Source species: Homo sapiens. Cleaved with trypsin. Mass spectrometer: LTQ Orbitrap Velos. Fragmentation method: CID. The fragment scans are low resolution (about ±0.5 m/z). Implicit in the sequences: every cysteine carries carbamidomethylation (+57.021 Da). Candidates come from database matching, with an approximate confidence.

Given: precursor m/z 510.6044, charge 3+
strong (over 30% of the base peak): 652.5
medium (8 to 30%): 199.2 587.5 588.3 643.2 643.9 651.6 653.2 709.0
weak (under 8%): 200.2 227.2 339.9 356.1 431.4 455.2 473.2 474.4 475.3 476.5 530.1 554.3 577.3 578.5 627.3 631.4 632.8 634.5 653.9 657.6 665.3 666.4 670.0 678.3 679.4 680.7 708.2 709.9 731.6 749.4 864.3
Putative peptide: LLEFYDATAHFAK(+4.03)
Assignment confidence: confident
Modifications: a SILAC label on K13; Monoisotopic mass: 1528.7864 Da; Explained intensity: 52%; Organism: Homo sapiens; Stretches of unproven order: F4-Y5, A9-K13
Fragment annotation: 199.2 [a2] | 227.2 [b2] | 577.3 [y5] | 587.5 [y10++] | 652.5 [y11++] | 666.4 [b5] | 678.3 [y6] | 709.0 [y12++] | 749.4 [y7] | 864.3 [y8]